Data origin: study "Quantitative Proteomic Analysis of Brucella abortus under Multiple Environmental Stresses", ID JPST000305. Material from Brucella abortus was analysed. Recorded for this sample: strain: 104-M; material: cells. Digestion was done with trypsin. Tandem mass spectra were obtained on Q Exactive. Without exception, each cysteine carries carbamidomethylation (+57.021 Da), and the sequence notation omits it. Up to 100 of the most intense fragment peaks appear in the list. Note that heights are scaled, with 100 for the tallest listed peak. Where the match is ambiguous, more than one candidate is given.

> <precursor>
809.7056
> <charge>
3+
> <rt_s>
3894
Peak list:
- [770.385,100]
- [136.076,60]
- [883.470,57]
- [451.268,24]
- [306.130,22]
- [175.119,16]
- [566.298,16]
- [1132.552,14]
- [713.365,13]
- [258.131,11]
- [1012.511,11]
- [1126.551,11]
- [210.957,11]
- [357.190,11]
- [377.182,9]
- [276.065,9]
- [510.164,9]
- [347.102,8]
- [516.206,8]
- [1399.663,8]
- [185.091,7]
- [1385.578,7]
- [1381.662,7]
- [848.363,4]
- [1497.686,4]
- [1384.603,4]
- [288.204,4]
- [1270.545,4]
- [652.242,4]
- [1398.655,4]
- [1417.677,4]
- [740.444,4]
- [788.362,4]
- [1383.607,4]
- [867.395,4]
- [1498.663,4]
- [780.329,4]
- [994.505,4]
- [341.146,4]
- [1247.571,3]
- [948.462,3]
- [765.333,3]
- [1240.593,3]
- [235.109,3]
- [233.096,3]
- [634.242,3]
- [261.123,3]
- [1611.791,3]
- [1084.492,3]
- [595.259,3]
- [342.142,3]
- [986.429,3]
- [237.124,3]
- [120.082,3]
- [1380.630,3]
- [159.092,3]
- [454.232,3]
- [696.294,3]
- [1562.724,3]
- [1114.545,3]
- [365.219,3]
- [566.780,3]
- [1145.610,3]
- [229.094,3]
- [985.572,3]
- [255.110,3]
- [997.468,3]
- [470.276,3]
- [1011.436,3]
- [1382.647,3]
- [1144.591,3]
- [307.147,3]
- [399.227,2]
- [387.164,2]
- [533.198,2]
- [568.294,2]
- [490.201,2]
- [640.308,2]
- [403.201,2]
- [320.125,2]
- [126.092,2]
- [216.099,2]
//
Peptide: AAYACDITYGTNNELGFDYLR
Estimated confidence: 99%
Mods: only the fixed ones
Formula: C107H155N27O36S
Error: +4.2 ppm
Matched intensity: 64%
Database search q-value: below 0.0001
From protein: Protein translocase subunit SecA (secA, Q57AV4)
Precursor neutral mass: 2426.095 Da
Residues the ladder does not order: A1-A4, C5-D6, T8-Y9, G10-T11
What each peak is:
- 120.08: imm. F
- 136.08: imm. Y
- 175.12: y1+
- 216.10: int TN
- 229.09: int NN
- 235.11: int AY
- 276.07: int CD
- 288.20: y2+
- 320.13: int GFD
- 347.10: int ACD
- 357.19: y5++
- 377.18: b4+
- 387.16: int GTNN
- 451.27: y3+
- 490.20: int CDIT
- 510.16: int YACD
- 566.30: y4+
- 652.24: b6+
- 713.37: y5+
- 765.33: b7+
- 770.39: y6+
- 848.36: b8-H2O+
- 883.47: y7+
- 994.51: y8-H2O+
- 1011.44: b9-H2O+
- 1012.51: y8+
- 1126.55: y9+
- 1240.59: y10+
- 1398.66: y12+